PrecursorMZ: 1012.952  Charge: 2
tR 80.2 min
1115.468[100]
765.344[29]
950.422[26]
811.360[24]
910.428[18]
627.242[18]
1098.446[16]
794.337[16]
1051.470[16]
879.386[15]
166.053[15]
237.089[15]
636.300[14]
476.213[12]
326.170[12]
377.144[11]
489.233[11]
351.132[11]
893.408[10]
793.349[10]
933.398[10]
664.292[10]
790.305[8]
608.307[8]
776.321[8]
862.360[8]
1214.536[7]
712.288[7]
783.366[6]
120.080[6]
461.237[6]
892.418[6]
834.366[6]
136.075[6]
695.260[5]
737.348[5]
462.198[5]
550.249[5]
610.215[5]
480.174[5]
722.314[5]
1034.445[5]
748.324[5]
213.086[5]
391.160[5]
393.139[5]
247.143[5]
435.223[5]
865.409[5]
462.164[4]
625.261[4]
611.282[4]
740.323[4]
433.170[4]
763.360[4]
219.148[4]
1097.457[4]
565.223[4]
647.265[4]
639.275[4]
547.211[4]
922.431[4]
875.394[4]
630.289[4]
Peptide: VFNDYTAVPDLYFENAM[+15.9949]
Confidence: almost certain, 99%
Competing matches: nothing close
PTMs: oxidation on M17
Formula: C93H129N19O30S
Share of listed intensity explained: 73%
Backbone bonds with an ion: 12 of 16
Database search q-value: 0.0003
Observed mass: 2023.889 Da
Stretches of unproven order: V1-F2, N3-D4, P9-L11
Fragment annotation:
120.080: imm F
136.075: imm Y
166.053: y1
213.086: internal PD
219.148: a2
237.089: y2
247.143: b2
326.170: internal PDL
351.132: y3
377.144: internal FND
391.160: internal FEN
393.139: internal NDY
435.223: internal YTAV
462.164: y4-H2O
462.198: internal FENA
476.213: b4
480.174: y4
489.233: internal PDLY
610.215: y5-NH3
611.282: a5
627.242: y5
636.300: internal PDLYF
639.275: b5
722.314: b6-H2O
740.323: b6
765.344: internal PDLYFE
783.366: a7
790.305: y6
793.349: b7-H2O
794.337: b7-NH3
811.360: b7
892.418: b8-H2O
893.408: b8-NH3
910.428: b8
1051.470: y9-CH4SO
1097.457: y9-H2O
1098.446: y9-NH3
1115.468: y9
1214.536: y10

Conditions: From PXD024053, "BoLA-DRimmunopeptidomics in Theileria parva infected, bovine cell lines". Sample organism: Bos taurus. Undigested sample; no protease applied.